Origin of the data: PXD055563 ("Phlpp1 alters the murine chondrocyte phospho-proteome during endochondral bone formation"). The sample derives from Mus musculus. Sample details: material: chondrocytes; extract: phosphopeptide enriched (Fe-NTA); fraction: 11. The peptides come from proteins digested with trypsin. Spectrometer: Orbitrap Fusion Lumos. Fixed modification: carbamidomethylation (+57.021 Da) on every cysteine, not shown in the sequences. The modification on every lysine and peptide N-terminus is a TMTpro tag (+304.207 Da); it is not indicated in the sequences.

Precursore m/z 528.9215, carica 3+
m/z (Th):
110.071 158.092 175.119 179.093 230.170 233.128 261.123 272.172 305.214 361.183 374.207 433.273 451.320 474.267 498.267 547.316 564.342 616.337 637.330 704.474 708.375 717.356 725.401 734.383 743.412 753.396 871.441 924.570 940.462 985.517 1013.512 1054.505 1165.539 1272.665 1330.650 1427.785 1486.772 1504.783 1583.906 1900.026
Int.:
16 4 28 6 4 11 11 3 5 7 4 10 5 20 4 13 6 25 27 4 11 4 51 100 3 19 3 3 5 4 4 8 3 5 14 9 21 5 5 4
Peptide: QNS(+79.97)HPYLADR
ID confidence: 99%
Mods: phosphorylation on S3
Formula: C59[13C]7H103N18[15N]2O23P
Calculated monoisotopic mass: 1583.7418 Da
Error: +0.5 ppm
Matched intensity: 66%
Bonds covered: 8 of 9
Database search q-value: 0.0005
Protein: RNA-binding protein 7 (Rbm7, Q9CQT2)
Protein's organism: Mus musculus
Order taken from the database: A8-D9
Peak assignments:
734.383 → y6
175.119 → y1
637.330 → y5
616.337 → b3-H3PO4
474.267 → y4
753.396 → b4-H3PO4
110.071 → immonium H
547.316 → b2
233.128 → int PY-CO
261.123 → int PY
433.273 → b1
1054.505 → y9-H3PO4
361.183 → y3
940.462 → y8-H3PO4
305.214 → cleaved tag
1013.512 → b6-H3PO4
374.207 → int PYL
717.356 → y6-NH3
158.092 → y1-NH3
871.441 → y7